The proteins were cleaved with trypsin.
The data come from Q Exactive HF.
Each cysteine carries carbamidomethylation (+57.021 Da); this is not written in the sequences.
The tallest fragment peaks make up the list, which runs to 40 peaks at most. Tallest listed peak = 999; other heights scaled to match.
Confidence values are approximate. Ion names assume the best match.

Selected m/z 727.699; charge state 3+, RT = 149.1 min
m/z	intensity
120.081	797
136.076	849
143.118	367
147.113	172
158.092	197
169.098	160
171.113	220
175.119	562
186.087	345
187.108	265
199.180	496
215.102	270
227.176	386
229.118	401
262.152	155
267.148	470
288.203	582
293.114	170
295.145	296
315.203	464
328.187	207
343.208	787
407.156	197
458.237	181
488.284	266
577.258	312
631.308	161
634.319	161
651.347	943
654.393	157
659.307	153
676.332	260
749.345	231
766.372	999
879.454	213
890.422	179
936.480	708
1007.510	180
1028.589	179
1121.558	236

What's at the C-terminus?
Arginine, written R.

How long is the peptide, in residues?
It has 20 residues.

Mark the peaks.
ion	m/z
y1	175.119
y2	288.203
y4	488.284
y5	651.347
y6	766.372
y7	879.454
y8	936.480
y9	1007.510
y10	1121.558
b2	171.113
b5	577.258
b6	676.332
b8	890.422
y1-NH3	158.092
y5-NH3	634.319
y6-NH3	749.345
b6-NH3	659.307
a2	143.118
internal-AN	186.087
internal-VD-CO	187.108
internal-VD	215.102
internal-ID	229.118
internal-YE	293.114
internal-YEN	407.156
Y immonium	136.076

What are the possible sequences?
VAYENVVDVANAGIDYAELR 0.99

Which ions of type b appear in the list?
b2, b5, b6 and b8.

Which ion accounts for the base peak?
The annotation at m/z 766.372 is y6, which stands for the last 6 residues (DYAELR), charge 1+.